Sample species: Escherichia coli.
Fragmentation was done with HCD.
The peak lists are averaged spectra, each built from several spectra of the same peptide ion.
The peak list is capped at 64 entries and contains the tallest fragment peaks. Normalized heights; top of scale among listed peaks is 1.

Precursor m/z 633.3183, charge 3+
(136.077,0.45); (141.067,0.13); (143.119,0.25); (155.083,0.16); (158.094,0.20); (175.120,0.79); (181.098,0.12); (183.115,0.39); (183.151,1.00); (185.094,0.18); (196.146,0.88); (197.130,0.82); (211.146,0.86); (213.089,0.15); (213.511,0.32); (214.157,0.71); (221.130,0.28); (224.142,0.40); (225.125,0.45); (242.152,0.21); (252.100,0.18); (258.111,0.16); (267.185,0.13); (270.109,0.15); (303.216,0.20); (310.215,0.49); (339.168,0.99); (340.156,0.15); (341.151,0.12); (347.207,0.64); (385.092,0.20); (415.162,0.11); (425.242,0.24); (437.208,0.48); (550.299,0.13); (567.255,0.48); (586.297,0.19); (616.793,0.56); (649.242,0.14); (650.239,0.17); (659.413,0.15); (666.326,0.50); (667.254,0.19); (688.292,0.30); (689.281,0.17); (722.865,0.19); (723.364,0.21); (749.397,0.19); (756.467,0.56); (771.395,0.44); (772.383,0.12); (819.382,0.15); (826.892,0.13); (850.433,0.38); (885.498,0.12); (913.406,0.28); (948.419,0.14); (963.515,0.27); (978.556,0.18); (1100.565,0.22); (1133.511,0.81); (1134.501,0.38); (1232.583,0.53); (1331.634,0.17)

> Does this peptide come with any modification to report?
Yes, the peptide is modified: carbamidomethylation on H11.

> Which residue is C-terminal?
Arginine [R].

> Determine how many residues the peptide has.
16 amino acid residues.

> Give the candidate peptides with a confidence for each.
QLDPLVVGQEH[Carbamidomethyl]YDTAR
How sure: 85%
Alternatives: QLDPLVVGQEHYD[Carbamidomethyl]TAR (prob. 10%)
The fragments leave the site open.

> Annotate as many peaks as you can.
y1: 175.120
y3: 347.207
y6: 819.382
y7: 948.419
y9: 1133.511
y9++: 567.255
y10: 1232.583
y10++: 616.793
y11: 1331.634
y11++: 666.326
y12++: 722.865
y13++: 771.395
b2: 242.152
b14++: 826.892
y1-NH3: 158.094
b2-H2O: 224.142
b2-NH3: 225.125
b3-H2O: 339.168
b3-NH3: 340.156
b4-NH3: 437.208
b5-NH3: 550.299
a2: 214.157
internal-PL-CO: 183.151
internal-DP-CO: 185.094
internal-PL: 211.146
internal-DP: 213.089
internal-QE: 258.111
internal-PLV: 310.215
internal-DPLV: 425.242
Y immonium: 136.077
y12++ isotope: 723.364
y9 isotope: 1134.501

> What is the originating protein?
ATP synthase subunit beta (atpD, P0ABB4), residues 344 to 359.